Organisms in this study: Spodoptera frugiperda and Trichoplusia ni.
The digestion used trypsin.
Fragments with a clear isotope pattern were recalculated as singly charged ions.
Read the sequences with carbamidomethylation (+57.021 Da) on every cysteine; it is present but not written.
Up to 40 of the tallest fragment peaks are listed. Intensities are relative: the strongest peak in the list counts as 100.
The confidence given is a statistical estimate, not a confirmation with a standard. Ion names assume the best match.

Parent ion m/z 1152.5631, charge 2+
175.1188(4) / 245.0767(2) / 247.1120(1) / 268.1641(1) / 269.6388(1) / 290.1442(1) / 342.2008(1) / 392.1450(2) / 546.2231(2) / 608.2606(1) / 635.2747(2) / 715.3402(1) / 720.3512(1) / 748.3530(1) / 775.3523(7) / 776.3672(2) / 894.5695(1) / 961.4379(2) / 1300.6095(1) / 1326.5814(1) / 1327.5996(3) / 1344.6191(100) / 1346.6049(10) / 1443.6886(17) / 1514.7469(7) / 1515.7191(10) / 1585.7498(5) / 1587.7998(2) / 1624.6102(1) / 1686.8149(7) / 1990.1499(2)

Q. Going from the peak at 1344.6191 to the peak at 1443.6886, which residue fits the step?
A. The gap is 99.0695, which matches valine (V), residue mass 99.0684.

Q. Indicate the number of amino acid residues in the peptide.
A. Peptide length = 21 residues.

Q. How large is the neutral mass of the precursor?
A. 2303.112 Da, found by subtracting 1.00728 from the m/z and multiplying the difference by 2.

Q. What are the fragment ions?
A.
* 1344.62 = y12
* 1443.69 = y13
* 775.35 = y7
* 1686.81 = y16
* 1514.75 = y14
* 1585.75 = y15
* 175.12 = y1
* 1327.60 = y12-NH3
* 245.08 = int DE
* 392.15 = int DEF
* 961.44 = y8
* 1326.58 = y12-H2O
* 290.14 = y2
* 268.16 = int AVP
* 342.20 = b3

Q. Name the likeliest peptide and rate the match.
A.
- ILDEFTAAVPASQWPTGTEDR - 99%

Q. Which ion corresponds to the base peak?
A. The ion observed at m/z 1344.6191 is y12. It represents the last 12 residues (PASQWPTGTEDR), charge 1+.

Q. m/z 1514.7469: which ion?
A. m/z 1514.7469 corresponds to y14, i.e. the last 14 residues (AVPASQWPTGTEDR), charge 1+.

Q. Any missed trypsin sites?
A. No missed sites.